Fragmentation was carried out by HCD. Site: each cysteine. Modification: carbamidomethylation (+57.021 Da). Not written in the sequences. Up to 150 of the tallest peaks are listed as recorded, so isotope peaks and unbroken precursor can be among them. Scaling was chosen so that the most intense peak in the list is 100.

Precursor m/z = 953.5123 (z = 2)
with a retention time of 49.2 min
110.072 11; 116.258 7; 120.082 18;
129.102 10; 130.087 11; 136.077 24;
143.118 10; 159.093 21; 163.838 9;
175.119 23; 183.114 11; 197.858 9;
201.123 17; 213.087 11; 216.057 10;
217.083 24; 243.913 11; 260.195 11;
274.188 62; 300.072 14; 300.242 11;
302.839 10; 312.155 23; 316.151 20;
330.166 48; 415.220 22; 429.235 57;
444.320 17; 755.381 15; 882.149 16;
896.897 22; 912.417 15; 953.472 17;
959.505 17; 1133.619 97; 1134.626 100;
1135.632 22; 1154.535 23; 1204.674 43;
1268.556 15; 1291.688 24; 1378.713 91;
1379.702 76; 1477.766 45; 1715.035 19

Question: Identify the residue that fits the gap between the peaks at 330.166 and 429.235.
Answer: The distance between the peaks is 99.069, which fits the residue mass of valine (V), 99.068.

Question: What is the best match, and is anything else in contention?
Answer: ISEVVSSAPYWGWAIIK (confident, 99%)

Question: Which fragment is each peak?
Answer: y1-H2O+ (129.10), y1-NH3+ (130.09), Imm-Y (136.08), Imm-W (159.09), b2-H2O+ (183.11), b2+ (201.12), int. SE (217.08), y2+ (260.20), b3-H2O+ (312.16), int. SEV (316.15), b3+ (330.17), int. SEVV (415.22), b4+ (429.24), y4+ (444.32), b8-H2O+ (755.38), y9+ (1133.62), y9+ isotope (1134.63), y9+ 2nd isotope (1135.63), y11+ (1291.69), y12+ (1378.71), y13+ (1477.77)